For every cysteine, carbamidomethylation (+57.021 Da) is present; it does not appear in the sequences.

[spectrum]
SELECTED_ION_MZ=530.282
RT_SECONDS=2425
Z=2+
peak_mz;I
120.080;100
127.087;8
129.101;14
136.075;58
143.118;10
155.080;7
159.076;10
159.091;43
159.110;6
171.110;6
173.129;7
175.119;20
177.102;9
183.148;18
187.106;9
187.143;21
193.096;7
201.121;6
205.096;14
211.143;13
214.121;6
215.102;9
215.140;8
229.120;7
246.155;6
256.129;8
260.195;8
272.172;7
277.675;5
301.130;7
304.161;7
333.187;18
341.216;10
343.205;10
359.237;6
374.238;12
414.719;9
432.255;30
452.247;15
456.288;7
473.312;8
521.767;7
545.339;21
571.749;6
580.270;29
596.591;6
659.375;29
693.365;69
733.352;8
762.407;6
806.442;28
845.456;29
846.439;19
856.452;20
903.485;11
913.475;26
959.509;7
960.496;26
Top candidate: VDWNLVASR
Estimated probability: 99%
Modified residues: none
Calculated mass: 1058.5509 Da
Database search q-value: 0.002
Species: Caenorhabditis elegans
Precursor neutral mass: 1058.549 Da
Stretches of unproven order: A7-S8
Assigned peaks:
159.091,immonium W
175.119,y1
187.106,a2
215.102,b2
333.187,y3
414.719,y7-17(2+)
432.255,y4
521.767,precursor-17(2+)
545.339,y5
659.375,y6
845.456,y7
960.496,y8

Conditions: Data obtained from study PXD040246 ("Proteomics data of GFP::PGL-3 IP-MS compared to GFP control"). This one is from Caenorhabditis elegans. Experimental condition: material: embryos; treatment: heat stress (26 °C); extract: GFP-Trap immunoprecipitation. The protease used was trypsin. Instrument and fragmentation method: Orbitrap Exploris 480, HCD.